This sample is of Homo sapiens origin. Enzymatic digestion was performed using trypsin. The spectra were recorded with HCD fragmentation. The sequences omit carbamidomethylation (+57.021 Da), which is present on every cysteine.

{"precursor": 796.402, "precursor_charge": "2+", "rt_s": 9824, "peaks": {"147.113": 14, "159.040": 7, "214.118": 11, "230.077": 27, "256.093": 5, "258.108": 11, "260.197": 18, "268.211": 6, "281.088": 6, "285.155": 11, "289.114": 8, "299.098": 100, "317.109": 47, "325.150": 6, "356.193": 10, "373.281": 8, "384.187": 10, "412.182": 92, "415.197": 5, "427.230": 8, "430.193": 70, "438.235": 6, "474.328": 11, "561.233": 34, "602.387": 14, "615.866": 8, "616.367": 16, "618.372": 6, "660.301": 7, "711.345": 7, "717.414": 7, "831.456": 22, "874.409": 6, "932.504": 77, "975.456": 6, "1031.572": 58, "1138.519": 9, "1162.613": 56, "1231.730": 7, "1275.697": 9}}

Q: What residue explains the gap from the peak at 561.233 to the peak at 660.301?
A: The gap comes to 99.068. The residue that fits is valine (V), residue mass 99.068.

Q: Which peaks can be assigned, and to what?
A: y1 at 147.113, b1 at 159.040, b2 at 230.077, y2 at 260.197, a3 at 289.114, b3-18 at 299.098, b3 at 317.109, y3 at 373.281, b4-18 at 412.182, b4 at 430.193, y4 at 474.328, b5 at 561.233, y6 at 602.387, b6 at 660.301, y7 at 717.414, y8 at 831.456, y9 at 932.504, y10 at 1031.572, y11 at 1162.613, y12 at 1275.697

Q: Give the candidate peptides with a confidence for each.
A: {"[Carbamyl]-DASLMVTNDGATILK": "very strong"}

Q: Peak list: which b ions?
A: b1, b2, b3, b4, b5 and b6.

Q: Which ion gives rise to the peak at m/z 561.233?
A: The ion at m/z 561.233 is b5, corresponding to the first 5 residues (DASLM), charge 1+.